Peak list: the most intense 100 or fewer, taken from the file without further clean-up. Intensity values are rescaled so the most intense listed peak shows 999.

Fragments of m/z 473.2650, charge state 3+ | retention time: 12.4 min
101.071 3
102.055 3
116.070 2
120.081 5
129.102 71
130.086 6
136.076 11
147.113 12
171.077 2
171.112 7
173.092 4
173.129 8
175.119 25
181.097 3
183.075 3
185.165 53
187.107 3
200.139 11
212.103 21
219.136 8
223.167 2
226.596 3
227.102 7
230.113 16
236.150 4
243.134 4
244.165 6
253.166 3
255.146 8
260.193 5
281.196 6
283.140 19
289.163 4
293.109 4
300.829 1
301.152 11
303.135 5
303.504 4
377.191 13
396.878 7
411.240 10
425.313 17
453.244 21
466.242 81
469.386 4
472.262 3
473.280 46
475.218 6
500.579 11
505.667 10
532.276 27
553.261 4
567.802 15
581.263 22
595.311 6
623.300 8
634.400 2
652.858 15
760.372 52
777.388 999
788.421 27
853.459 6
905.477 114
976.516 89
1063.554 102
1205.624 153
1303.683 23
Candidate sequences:
1) IVAASAKPVDYQR	very strong
Modifications: none
Elemental formula: C63H104N18O19
Calculated monoisotopic mass: 1416.7725 Da
Precursor mass error: +0.5 ppm
Explained intensity: 82%
Cleavages seen: 10 of 12
Source protein: Intraflagellar transport protein 144 (IFT144, A9XPA7)
Precursor neutral mass: 1416.773 Da
Peaks accounted for:
immonium Q	101.071
immonium Y	136.076
internal-VA	171.112
y1	175.119
a2	185.165
internal-AK	200.139
internal-AAS-H2O	212.103
internal-AAS	230.113
internal-AASA	301.152
y7 2+	453.244
y3	466.242
internal-PVDY	475.218
y9 2+	532.276
y10 2+	567.802
y4	581.263
y12 2+	652.858
y6-NH3	760.372
y6	777.388
y7	905.477
y8	976.516
y9	1063.554
y11	1205.624

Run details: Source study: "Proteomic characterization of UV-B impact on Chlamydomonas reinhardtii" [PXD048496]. Sampled organism(s): Chlamydomonas reinhardtii. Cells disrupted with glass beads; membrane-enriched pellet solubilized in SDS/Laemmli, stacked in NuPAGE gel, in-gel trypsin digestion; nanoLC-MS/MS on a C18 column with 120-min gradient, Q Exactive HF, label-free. Recorded for this sample: material: cells, membrane-enriched pellet; treatment: UV-B; time: 16 h; medium: High Salt Medium. The sample was digested using trypsin. Instrument = Q Exactive HF.